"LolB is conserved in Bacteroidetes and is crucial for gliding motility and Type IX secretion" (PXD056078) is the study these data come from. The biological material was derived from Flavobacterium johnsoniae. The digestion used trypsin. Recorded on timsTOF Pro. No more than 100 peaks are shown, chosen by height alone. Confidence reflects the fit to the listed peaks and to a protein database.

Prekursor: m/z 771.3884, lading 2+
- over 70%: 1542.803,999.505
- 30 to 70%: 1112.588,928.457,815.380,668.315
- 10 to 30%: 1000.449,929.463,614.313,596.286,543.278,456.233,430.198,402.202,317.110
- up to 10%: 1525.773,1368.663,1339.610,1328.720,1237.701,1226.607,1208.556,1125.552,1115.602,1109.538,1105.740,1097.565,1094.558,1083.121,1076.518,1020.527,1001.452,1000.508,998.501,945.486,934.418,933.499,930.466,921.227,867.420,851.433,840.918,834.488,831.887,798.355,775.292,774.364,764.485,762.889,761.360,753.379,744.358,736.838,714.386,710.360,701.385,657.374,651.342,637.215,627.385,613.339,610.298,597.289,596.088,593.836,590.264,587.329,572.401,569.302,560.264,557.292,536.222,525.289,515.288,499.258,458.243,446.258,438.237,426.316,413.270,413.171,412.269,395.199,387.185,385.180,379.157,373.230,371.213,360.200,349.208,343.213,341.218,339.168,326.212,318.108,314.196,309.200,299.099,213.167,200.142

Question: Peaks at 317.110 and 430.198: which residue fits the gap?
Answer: The difference is 113.088, which corresponds to leucine or isoleucine (L/I), residue mass 113.084.

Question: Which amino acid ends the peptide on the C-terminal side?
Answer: Arginine (R).

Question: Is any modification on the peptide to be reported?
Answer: No modification to report.

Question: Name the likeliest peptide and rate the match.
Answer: {"DSNIIAIFPDHGSR": "99%"}

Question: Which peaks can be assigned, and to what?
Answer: 299.10: b(3)-H2O, 317.11: b(3), 341.22: int(NII), 402.20: a(4), 413.17: b(4)-NH3, 430.20: b(4), 456.23: y(4), 543.28: b(5), 613.34: y(11)++, 614.31: b(6), 668.32: y(6), 798.36: y(7)-NH3, 815.38: y(7), 928.46: y(8), 929.46: y(8) isotope, 930.47: y(8) 2nd isotope, 999.51: y(9), 1000.51: y(9) isotope, 1112.59: y(10)